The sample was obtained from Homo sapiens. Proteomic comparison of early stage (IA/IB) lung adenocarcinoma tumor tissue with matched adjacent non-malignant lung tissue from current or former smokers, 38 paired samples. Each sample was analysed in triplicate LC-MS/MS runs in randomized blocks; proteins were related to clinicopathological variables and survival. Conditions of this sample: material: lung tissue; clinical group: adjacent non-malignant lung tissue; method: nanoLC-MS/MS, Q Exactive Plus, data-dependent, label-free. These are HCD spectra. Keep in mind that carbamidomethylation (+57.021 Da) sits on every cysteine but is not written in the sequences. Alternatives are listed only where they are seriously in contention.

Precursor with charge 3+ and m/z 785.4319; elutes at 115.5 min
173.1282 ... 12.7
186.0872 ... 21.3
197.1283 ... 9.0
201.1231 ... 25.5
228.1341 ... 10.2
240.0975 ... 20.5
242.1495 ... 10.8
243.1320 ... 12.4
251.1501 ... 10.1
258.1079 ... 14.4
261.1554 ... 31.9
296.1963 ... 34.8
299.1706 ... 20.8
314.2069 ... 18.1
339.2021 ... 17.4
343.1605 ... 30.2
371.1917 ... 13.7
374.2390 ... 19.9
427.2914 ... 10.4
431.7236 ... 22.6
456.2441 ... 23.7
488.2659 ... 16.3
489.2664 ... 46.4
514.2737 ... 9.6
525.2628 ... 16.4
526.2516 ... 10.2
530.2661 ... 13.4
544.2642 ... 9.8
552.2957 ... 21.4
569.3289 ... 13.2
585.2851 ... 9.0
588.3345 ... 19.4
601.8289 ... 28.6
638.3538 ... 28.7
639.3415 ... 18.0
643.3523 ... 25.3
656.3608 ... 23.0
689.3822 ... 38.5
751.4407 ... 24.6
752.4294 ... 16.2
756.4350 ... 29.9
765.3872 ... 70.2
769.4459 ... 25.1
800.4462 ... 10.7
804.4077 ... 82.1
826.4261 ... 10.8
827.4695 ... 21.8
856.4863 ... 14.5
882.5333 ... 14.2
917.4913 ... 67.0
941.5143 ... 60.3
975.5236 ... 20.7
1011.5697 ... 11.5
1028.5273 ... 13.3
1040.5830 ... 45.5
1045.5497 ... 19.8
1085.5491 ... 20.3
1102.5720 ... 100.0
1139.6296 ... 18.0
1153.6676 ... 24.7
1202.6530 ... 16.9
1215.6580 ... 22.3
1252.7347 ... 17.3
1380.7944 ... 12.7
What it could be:
1. LSIINDLLEQLGQLDTVDLNK (prob. 99%)
Modified residues: none | Chemical formula: C103H176N26O36 | Mass error: -0.1 ppm | Intensity explained: 60% | From protein: Laminin subunit gamma-1 (LAMC1, P11047) | Organism: Homo sapiens | Precursor neutral mass: 2353.274 Da | Order taken from the database: L1-S2, N5-D6, N20-K21
Fragment matches:
173.1282  a2+
186.0872  GQ internal
201.1231  b2+
228.1341  IN internal
240.0975  EQ-H2O internal
242.1495  QL internal
243.1320  LE internal
258.1079  EQ internal
261.1554  y2+
296.1963  b3-H2O+
299.1706  QLG internal
314.2069  b3+
343.1605  IND internal
371.1917  LEQ internal
374.2390  y3+
427.2914  b4+
456.2441  IIND internal
489.2664  y4+
514.2737  y9-H2O++
588.3345  y5+
638.3538  b6-H2O+
656.3608  b6+
689.3822  y6+
751.4407  b7-H2O+
769.4459  b7+
804.4077  y7+
882.5333  b8+
917.4913  y8+
1011.5697  b9+
1028.5273  y9-NH3+
1045.5497  y9+
1085.5491  y10-NH3+
1102.5720  y10+
1139.6296  b10+
1215.6580  y11+